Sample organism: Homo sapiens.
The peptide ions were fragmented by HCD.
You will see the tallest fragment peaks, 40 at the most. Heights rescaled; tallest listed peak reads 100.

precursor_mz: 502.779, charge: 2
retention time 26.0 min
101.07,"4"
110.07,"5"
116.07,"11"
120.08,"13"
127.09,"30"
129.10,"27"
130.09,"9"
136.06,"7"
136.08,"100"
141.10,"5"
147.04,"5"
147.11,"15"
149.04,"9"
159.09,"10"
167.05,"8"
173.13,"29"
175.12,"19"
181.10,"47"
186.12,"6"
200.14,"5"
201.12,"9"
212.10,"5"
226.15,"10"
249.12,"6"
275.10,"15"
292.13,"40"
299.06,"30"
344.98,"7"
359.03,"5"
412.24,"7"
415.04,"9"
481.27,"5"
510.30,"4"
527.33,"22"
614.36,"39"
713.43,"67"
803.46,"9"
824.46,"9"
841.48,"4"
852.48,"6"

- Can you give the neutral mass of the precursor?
  A neutral mass of 1003.543 Da follows from (m/z − 1.00728) × 2.

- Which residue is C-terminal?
  Arginine, written R.

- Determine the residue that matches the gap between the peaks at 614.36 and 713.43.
  They sit 99.07 apart, and that matches valine (V) (residue mass 99.07).

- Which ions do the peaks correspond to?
  y1: 175.12
y5: 527.33
y6: 614.36
y7: 713.43
y8: 841.48
b2: 292.13
y5-NH3: 510.30
y8-NH3: 824.46
y8-H2O++: 412.24
b2-NH3: 275.10
Q immonium: 101.07
Y immonium: 136.08

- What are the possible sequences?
  YQVSPLAAR
Conf.: firm, 99%

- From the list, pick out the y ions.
  y1, y5, y6, y7 and y8.

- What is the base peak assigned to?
  Assignment for m/z 136.08: Y immonium, i.e. the immonium ion of tyrosine.